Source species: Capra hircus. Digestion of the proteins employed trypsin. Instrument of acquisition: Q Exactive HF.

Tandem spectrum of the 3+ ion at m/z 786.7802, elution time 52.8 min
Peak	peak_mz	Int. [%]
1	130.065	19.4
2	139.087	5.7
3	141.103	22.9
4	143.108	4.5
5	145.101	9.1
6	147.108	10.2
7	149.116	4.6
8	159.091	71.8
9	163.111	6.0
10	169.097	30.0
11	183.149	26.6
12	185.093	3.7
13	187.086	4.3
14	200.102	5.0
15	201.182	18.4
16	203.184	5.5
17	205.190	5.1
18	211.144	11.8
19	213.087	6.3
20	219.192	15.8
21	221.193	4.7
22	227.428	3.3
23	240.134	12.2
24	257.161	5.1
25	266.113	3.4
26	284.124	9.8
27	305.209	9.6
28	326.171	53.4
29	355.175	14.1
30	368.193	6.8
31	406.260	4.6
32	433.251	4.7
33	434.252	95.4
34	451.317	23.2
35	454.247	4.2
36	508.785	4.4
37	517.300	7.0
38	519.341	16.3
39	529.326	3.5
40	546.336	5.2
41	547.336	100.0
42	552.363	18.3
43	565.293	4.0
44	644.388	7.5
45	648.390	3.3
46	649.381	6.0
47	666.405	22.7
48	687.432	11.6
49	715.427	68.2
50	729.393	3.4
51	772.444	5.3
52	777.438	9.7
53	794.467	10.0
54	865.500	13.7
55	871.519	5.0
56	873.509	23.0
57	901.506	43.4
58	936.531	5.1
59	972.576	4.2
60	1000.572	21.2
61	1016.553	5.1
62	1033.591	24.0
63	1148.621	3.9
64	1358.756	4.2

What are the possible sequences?
[iTRAQ8plex]-EIPAWVPLDPAAQNTK[iTRAQ8plex]
Confidence: firm, 99%

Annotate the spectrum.
451.317 -> y1 +K[iTRAQ8plex]; 552.363 -> y2 +T; 666.405 -> y3 +N; 794.467 -> y4 +Q; 865.500 -> y5 +A; 433.251 -> y5++; 936.531 -> y6 +A; 1033.591 -> y7 +P; 517.300 -> y7++; 1148.621 -> y8 +D; 1358.756 -> y10 +PL; 434.252 -> b1 +[iTRAQ8plex]-E; 547.336 -> b2 +I; 644.388 -> b3 +P; 715.427 -> b4 +A; 901.506 -> b5 +W; 1000.572 -> b6 +V; 648.390 -> y3-H2O; 649.381 -> y3-NH3; 777.438 -> y4-NH3; 1016.553 -> y7-NH3; 508.785 -> y7-NH3++; 529.326 -> b2-H2O; 406.260 -> a1; 519.341 -> a2; 687.432 -> a4; 873.509 -> a5; 972.576 -> a6; 141.103 -> internal PA-CO; 169.097 -> internal PA; 183.149 -> internal IP-CO; 185.093 -> internal DP-CO; 200.102 -> internal AQ; 211.144 -> internal IP; 213.087 -> internal DP; 240.134 -> internal PAA; 284.124 -> internal DPA; 326.171 -> internal PLD; 355.175 -> internal PAW; 368.193 -> internal PAAQ; 565.293 -> internal PLDPAA; 159.091 -> imm W; 305.209 -> cleaved tag